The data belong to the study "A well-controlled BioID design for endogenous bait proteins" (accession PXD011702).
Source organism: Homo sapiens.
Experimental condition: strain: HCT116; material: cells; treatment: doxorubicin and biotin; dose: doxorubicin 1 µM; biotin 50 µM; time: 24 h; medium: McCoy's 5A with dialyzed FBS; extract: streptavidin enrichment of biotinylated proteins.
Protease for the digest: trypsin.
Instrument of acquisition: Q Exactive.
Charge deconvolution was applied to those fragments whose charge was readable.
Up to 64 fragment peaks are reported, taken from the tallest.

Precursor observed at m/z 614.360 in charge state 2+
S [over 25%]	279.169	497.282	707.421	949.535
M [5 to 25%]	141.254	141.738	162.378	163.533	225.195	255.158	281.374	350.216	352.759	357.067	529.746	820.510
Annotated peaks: 279.169 [y2], 350.216 [b3], 497.282 [b4], 707.421 [b6], 820.510 [b7], 949.535 [b8]
Plausible peptides:
#1 HLVFPLLEFL - firm, 99%
Modifications: none; Chemical formula: C63H94N12O13; Explained intensity: 66%; Protein match: Eukaryotic translation initiation factor 3 subunit E (EIF3E, P60228); Location: 17-26; Taxon: Homo sapiens; Cleavage: one end was not made by the enzyme